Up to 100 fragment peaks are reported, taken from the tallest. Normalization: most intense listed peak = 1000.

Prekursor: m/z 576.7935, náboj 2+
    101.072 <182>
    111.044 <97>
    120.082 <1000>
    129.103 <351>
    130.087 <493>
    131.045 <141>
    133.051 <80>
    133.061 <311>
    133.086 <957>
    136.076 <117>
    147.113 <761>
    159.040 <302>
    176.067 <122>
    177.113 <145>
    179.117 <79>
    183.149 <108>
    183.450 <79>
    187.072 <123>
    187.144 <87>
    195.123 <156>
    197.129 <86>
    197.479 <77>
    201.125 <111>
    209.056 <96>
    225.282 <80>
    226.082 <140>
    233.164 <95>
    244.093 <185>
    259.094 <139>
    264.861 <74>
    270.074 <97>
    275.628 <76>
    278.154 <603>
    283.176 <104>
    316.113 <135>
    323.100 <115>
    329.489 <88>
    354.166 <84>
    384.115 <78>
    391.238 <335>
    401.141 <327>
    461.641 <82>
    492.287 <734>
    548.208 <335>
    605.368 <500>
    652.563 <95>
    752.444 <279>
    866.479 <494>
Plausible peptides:
* (carb)-DQNFLTLMK (99%)
PTMs: carbamylation on the N-terminus; Bond coverage: 8 of 8; Protein: Cytochrome P450 2C8 (CYP2C8, P10632); Location: 191-199; Neutral mass: 1151.572 Da
Annotation: 147.113 y1, 278.154 y2, 391.238 y3, 492.287 y4, 605.368 y5, 752.444 y6, 866.479 y7, 159.040 b1, 401.141 b3, 548.208 b4, 129.103 y1-H2O, 130.087 y1-NH3, 270.074 b2-NH3, 384.115 b3-NH3, 131.045 a1, 101.072 Imm-Q, 120.082 Imm-F

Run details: Organism of origin: Homo sapiens. Sample conditions: method: Q Exactive, LC-MS/MS. Cleavage enzyme: trypsin. The data were collected using HCD fragmentation.